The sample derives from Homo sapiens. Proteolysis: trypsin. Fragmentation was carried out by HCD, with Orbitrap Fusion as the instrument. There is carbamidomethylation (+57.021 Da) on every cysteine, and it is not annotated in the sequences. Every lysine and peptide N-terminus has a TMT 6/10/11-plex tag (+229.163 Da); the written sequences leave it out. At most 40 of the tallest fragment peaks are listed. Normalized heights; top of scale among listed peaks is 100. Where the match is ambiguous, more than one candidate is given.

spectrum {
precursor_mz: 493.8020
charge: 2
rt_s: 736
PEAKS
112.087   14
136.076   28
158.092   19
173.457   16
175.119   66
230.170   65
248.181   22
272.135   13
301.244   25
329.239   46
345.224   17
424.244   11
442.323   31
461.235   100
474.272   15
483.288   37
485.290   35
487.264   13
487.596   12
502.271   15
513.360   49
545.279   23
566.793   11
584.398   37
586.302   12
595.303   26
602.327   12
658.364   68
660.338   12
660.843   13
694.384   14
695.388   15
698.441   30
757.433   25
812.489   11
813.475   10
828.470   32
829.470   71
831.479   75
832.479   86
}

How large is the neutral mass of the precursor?
M = (m/z − 1.00728) × 2 = 985.589 Da.

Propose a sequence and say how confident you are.
1. VIAANNR, probability 0.99

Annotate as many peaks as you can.
175.12: y1, 545.28: y5, 658.36: y6, 329.24: b1, 442.32: b2, 513.36: b3, 584.40: b4, 698.44: b5, 812.49: b6, 158.09: y1-NH3, 272.14: y2-NH3, 301.24: a1, 485.29: precursor-NH3^2, 112.09: Imm-R-NH3, 230.17: tag ion

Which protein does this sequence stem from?
Inositol monophosphatase 1 (IMPA1, P29218), residues 250 to 256.

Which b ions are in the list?
b1, b2, b3, b4, b5 and b6.